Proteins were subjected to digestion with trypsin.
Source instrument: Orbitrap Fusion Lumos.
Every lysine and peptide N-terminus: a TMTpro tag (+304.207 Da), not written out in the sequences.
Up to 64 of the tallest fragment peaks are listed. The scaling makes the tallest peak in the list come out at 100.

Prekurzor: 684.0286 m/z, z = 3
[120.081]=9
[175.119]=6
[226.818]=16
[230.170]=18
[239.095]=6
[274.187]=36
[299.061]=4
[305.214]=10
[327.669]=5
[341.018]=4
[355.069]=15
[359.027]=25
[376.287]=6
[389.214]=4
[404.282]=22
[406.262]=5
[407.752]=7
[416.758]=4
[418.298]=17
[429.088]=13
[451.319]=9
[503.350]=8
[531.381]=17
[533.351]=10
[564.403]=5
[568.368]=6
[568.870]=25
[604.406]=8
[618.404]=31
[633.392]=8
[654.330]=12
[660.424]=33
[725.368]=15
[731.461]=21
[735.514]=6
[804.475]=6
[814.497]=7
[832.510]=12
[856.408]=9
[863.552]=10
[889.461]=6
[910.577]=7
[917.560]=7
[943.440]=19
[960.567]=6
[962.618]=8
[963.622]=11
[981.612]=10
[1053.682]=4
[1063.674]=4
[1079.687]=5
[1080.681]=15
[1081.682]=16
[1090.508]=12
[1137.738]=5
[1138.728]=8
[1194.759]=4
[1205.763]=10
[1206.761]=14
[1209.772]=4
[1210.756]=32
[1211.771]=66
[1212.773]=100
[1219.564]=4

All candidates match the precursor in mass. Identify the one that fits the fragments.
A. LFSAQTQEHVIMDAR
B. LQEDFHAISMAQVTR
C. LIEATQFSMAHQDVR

LIEATQFSMAHQDVR, option C.

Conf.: 0.99
Peak annotations: 175.119 = y1 | 274.187 = y2 | 389.214 = y3 | 654.330 = y5 | 327.669 = y5^2 | 725.368 = y6 | 856.408 = y7 | 943.440 = y8 | 1090.508 = y9 | 418.298 = b1 | 531.381 = b2 | 660.424 = b3 | 731.461 = b4 | 832.510 = b5 | 960.567 = b6 | 814.497 = b5-H2O | 120.081 = immonium F | 305.214 = cleaved tag